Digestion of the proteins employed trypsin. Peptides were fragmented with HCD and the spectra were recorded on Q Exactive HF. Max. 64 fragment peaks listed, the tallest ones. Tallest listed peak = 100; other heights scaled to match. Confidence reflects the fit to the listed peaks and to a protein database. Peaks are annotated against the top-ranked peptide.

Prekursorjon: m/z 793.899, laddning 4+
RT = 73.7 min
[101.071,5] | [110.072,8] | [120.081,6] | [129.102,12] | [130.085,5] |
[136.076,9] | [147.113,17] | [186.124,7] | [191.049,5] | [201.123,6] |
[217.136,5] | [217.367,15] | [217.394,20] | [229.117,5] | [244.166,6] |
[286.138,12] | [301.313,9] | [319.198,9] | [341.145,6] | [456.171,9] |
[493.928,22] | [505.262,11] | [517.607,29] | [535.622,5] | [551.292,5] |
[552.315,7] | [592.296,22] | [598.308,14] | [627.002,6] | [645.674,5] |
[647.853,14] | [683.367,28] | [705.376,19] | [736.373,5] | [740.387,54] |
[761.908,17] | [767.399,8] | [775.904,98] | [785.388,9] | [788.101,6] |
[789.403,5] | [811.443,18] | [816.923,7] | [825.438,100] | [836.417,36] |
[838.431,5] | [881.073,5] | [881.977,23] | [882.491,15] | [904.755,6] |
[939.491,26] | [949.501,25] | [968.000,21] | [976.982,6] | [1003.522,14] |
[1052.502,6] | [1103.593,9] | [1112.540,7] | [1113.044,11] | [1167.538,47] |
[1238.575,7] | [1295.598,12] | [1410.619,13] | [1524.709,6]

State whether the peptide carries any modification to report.
No.

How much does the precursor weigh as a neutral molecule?
3171.567 Da. Working: subtract the proton mass 1.00728 from the m/z, then multiply by 4.

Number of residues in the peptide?
It has 31 residues.

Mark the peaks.
147.113	y1+
319.198	y3+
505.262	y5+
592.296	y6+
705.376	y7+
836.417	y8+
949.501	y9+
1052.502	y10+
1167.538	y11+
1238.575	y12+
1295.598	y13+
1410.619	y14+
598.308	b11++
647.853	b12++
683.367	b13++
740.387	b14++
493.928	b14+++
775.904	b15++
517.607	b15+++
825.438	b16++
881.977	b17++
939.491	b18++
968.000	b19++
645.674	b19+++
1003.522	b20++
1112.540	b22++
129.102	y1-H2O+
130.085	y1-NH3+
201.123	y2-NH3+
767.399	b15-NH3++
816.923	b16-NH3++
789.403	prec-H2O++++
229.117	internal-LD
286.138	internal-DVA
1113.044	b22++ 13C

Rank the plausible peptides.
KPRPTRAEGSDVANAVLDGADCIMLSGETAK, 99%

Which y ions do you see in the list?
y1, y3, y5, y6, y7, y8, y9, y10, y11, y12, y13 and y14.